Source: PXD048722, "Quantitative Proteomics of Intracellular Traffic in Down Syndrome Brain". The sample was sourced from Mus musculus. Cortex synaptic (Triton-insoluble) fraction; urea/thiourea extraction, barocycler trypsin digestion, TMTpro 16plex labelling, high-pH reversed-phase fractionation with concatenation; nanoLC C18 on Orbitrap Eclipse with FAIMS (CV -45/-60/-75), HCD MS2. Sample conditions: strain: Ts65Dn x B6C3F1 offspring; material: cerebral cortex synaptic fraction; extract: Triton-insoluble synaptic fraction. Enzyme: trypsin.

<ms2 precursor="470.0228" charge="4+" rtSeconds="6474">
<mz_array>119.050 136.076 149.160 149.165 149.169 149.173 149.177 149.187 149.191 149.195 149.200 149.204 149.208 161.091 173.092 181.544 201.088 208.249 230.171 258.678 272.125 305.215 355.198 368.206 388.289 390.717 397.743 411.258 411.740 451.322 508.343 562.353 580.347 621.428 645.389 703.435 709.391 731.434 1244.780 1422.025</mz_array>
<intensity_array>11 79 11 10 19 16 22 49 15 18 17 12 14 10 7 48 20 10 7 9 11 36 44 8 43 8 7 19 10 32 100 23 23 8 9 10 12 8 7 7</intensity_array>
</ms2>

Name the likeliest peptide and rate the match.
M[Oxidation]K[TMTpro]EIAEAYLGK[TMTpro]
ID confidence: near certain

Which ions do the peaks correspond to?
[(451.322, "y1"), (508.343, "y2"), (621.428, "y3"), (580.347, "b2"), (709.391, "b3"), (355.198, "b3++"), (411.740, "b4++"), (645.389, "b3-CH4SO"), (272.125, "AEA internal"), (136.076, "immonium Y"), (305.215, "tag ion")]